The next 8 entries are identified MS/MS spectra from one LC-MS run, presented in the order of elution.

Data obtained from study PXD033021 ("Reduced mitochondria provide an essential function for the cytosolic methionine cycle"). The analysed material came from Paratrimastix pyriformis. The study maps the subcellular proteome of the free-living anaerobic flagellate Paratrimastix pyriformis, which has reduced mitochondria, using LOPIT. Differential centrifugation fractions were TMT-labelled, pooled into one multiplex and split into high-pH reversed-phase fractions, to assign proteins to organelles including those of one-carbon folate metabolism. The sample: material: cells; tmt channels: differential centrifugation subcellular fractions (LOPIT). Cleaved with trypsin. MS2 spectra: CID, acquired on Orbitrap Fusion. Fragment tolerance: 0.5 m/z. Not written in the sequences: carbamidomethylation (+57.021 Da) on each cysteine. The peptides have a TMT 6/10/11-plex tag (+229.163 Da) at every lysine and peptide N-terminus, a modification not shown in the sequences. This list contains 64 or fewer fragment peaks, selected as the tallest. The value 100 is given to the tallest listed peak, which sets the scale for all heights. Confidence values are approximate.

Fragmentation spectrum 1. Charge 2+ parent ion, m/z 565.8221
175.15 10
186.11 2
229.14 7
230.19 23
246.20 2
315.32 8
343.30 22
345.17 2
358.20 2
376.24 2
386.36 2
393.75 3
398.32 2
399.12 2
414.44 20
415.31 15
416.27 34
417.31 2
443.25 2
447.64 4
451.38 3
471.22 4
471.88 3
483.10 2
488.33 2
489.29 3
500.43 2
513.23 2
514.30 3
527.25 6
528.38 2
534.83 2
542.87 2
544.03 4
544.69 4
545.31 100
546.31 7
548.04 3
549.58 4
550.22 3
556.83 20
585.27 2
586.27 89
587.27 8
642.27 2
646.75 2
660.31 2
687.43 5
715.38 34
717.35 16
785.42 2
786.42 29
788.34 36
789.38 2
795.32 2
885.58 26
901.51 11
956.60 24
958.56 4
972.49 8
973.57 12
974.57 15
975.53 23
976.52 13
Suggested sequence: LAGDEAVAR (confident, 99%)
Taxon: Paratrimastix pyriformis
Residues the ladder does not order: none
Fragment matches: 175.15: y1, 229.14: y2-NH3, 246.20: y2, 315.32: a1, 343.30: b1, 414.44: b2, 416.27: y4, 417.31: y4 isotope, 443.25: a3, 471.22: b3, 527.25: y5-H2O, 545.31: y5, 546.31: y5 isotope, 556.83: prec-H2O^2+, 586.27: b4, 587.27: b4 isotope, 642.27: y6-H2O, 660.31: y6, 687.43: a5, 715.38: b5, 717.35: y7, 786.42: b6, 788.34: y8, 789.38: y8 isotope, 885.58: b7, 956.60: b8

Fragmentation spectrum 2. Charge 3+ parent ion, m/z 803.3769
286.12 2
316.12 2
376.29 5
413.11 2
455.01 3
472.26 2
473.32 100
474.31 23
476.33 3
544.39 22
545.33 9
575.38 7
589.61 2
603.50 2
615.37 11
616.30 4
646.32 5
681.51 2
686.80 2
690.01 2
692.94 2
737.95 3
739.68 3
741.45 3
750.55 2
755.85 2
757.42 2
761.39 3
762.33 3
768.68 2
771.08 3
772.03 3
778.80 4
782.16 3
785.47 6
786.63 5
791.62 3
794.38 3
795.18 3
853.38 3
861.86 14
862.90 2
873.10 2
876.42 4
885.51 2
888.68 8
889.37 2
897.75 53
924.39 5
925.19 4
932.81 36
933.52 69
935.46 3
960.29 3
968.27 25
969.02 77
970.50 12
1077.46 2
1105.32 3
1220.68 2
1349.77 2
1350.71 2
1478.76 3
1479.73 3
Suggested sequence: M(+15.99)VVADDDNDEEDEAAAPK (confident, 99%)
Taxon: Paratrimastix pyriformis
Residues the ladder does not order: M1-V2, D7-E11, D12-E13
Fragment matches: 376.29: y1, 473.32: y2, 474.31: y2 isotope, 476.33: b2, 544.39: y3, 545.33: y3 isotope, 575.38: b3, 615.37: y4, 616.30: y4 isotope, 646.32: b4, 761.39: b5, 861.86: b13^2+, 876.42: b6, 897.75: b14^2+, 932.81: b15^2+, 968.27: b16^2+, 1077.46: a8, 1478.76: b11

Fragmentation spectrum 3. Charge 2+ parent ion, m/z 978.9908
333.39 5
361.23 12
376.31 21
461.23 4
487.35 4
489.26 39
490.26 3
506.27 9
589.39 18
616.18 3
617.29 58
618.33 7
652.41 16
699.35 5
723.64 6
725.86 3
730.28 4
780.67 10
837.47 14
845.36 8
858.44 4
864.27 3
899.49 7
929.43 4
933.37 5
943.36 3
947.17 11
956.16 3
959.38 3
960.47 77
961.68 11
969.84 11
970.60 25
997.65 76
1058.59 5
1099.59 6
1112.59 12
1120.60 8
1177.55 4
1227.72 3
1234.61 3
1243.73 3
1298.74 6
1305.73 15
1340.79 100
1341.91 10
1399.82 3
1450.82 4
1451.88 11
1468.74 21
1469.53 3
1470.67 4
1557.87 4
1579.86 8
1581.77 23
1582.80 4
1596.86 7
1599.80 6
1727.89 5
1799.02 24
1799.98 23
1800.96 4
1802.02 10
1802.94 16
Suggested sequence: MQQPMDCGGAYLK (confident, 99%)
Taxon: Paratrimastix pyriformis
Residues the ladder does not order: Y11-L12
Fragment matches: 333.39: a1, 361.23: b1, 376.31: y1, 461.23: a2, 489.26: b2 or y2, 589.39: a3, 617.29: b3, 618.33: b3 isotope, 652.41: y3, 723.64: y4, 780.67: y5, 837.47: y6, 845.36: b5, 943.36: b6-NH3, 960.47: b6, 969.84: prec-H2O^2+, 997.65: y7, 1112.59: y8, 1120.60: b7, 1177.55: b8, 1234.61: b9, 1243.73: y9, 1305.73: b10, 1340.79: y10, 1341.91: y10 isotope, 1468.74: y11 or b11, 1579.86: y12-NH3, 1581.77: b12, 1582.80: b12 isotope, 1596.86: y12

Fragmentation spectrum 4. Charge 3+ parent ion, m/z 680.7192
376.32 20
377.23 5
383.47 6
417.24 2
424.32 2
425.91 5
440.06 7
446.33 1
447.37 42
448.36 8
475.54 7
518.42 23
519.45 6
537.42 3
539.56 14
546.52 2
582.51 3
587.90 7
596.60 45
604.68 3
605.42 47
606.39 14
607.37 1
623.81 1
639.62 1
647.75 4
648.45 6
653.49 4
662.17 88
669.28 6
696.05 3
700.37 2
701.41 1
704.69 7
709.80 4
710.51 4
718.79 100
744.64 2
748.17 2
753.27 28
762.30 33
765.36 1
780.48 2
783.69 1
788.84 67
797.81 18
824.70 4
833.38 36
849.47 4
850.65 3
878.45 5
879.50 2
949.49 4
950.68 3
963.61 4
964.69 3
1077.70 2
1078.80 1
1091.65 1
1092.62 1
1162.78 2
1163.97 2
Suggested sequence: GHLNNIAQNMLSAAK (confident, 99%)
Residues the ladder does not order: G1-H2, N4-I6
Fragment matches: 376.32: y1, 377.23: y1 isotope, 424.32: b2, 447.37: y2, 448.36: y2 isotope, 475.54: b7^2+, 518.42: y3, 537.42: b3, 539.56: b8^2+, 596.60: b9^2+, 605.42: y4, 606.39: y4 isotope, 662.17: b10^2+, 718.79: b11^2+, 753.27: b12-H2O^2+ or b12-NH3^2+, 762.30: b12^2+, 797.81: b13^2+, 833.38: b14^2+, 849.47: y6, 878.45: b6, 879.50: b6 isotope, 949.49: b7, 950.68: b7 isotope, 963.61: y7, 964.69: y7 isotope, 1091.65: y8, 1092.62: y8 isotope

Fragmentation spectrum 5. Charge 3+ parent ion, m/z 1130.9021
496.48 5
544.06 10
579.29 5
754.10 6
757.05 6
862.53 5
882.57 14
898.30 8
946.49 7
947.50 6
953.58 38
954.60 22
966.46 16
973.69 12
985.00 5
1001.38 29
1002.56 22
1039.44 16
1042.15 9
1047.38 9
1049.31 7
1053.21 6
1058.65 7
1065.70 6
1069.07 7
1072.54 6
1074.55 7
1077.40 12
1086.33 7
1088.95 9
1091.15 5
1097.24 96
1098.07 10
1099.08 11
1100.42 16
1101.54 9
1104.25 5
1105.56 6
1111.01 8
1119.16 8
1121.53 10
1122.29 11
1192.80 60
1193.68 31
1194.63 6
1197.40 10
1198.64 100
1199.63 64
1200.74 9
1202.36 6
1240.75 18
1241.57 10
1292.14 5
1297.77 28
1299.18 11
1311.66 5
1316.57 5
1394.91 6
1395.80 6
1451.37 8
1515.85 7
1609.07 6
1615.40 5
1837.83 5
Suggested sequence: QGEPIQAPAAPGTEAESTEVPVNDAVLEDAR (probable, 90%)
Taxon: Paratrimastix pyriformis
Residues the ladder does not order: Q1-Q6, P8-A9, P11-E19, P21-V22, N23-V26, D29-A30
Fragment matches: 882.57: b6, 953.58: b7, 954.60: b7 isotope, 1002.56: y9, 1047.38: b19^2+, 1091.15: y21-H2O^2+, 1097.24: b20^2+, 1100.42: y21^2+, 1121.53: b9, 1192.80: b10, 1193.68: b10 isotope, 1198.64: y11, 1199.63: y11 isotope, 1297.77: y12, 1394.91: b26^2+, 1451.37: b27^2+, 1515.85: b28^2+, 1609.07: b30^2+

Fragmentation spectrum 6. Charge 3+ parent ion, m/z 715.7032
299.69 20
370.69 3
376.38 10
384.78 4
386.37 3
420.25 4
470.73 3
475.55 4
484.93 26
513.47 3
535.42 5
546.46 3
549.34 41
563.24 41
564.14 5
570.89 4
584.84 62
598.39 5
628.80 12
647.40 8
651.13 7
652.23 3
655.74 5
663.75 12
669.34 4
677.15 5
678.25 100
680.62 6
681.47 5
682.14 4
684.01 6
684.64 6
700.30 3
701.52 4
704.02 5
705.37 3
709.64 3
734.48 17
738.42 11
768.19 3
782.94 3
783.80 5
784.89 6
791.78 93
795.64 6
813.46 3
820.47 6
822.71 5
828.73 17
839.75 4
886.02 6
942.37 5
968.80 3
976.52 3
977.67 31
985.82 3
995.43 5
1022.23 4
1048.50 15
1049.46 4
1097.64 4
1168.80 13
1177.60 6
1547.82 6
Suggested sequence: RPDAVAEEAWLDGMISR (confident, 99%)
Taxon: Paratrimastix pyriformis
Residues the ladder does not order: P2-D3, A4-V5, W10-L11, I15-R17
Fragment matches: 299.69: b3^2+, 384.78: b5^2+, 386.37: b1, 484.93: b7^2+, 549.34: b8^2+, 563.24: y5, 564.14: y5 isotope, 584.84: b9^2+, 598.39: b3, 678.25: y6 or b10^2+, 734.48: b11^2+, 791.78: b12^2+ or y7, 820.47: b13^2+, 839.75: b6, 886.02: b14^2+, 968.80: b7, 977.67: y8, 1048.50: y9, 1049.46: y9 isotope, 1097.64: b8, 1168.80: b9, 1177.60: y10, 1547.82: y14

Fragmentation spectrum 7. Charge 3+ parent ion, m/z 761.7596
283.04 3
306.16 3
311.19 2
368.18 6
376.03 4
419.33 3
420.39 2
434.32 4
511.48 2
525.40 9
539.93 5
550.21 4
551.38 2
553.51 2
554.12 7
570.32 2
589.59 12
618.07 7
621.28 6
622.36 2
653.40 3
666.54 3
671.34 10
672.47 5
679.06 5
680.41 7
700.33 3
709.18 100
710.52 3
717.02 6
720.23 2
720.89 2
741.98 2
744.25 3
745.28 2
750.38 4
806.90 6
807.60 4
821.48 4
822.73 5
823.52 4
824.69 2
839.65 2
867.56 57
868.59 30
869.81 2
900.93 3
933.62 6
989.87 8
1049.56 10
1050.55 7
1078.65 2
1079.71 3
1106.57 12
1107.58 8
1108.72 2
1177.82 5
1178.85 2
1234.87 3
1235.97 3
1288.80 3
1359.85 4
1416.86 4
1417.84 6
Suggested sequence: AGVITPVPGGVGPMTVAMLMR (confident, 99%)
Taxon: Paratrimastix pyriformis
Residues the ladder does not order: A1-I4, P6-V7, P8-G10, T15-V16, M20-R21
Fragment matches: 306.16: y2, 311.19: y5^2+, 419.33: y3, 525.40: y9^2+, 539.93: b10^2+, 550.21: y4, 570.32: b4, 589.59: b11^2+, 618.07: b12^2+, 621.28: y5, 622.36: y5 isotope, 653.40: b5-H2O, 666.54: b13^2+, 671.34: b5, 672.47: b5 isotope, 709.18: y14^2+, 806.90: y16^2+, 821.48: y7, 867.56: b7 or b17^2+, 989.87: b19^2+, 1049.56: y9, 1050.55: y9 isotope, 1078.65: b10, 1106.57: y10, 1107.58: y10 isotope, 1177.82: b11, 1178.85: b11 isotope, 1234.87: b12, 1416.86: y14

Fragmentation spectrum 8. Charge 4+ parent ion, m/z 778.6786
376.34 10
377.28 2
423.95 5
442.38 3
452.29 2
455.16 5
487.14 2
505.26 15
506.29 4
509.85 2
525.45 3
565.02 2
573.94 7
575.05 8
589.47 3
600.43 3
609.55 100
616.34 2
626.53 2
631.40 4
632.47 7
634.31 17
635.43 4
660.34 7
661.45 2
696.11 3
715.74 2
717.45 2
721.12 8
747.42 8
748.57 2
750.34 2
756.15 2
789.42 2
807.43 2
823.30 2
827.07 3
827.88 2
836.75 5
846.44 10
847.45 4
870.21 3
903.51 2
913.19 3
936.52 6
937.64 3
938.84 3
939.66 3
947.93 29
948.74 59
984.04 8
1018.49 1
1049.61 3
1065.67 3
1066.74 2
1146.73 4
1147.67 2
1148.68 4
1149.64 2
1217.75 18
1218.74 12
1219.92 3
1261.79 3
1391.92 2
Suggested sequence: IVFAGEGDQAPDLEPGDVIIVLEEK (confident, 99%)
Taxon: Paratrimastix pyriformis
Residues the ladder does not order: I1-V2, E6-G7, P11-E14, P15-V21
Fragment matches: 376.34: y1, 377.28: y1 isotope, 442.38: b2, 505.26: y2, 506.29: y2 isotope, 589.47: b3, 609.55: b10^2+ or b16^3+, 634.31: y3, 635.43: y3 isotope, 660.34: b4, 661.45: b4 isotope, 717.45: b5, 721.12: y11^2+, 747.42: y4, 748.57: y4 isotope, 846.44: y5 or b6, 903.51: b7, 947.93: y15^2+, 984.04: y16^2+, 1018.49: b8, 1217.75: y21-H2O^2+ or b10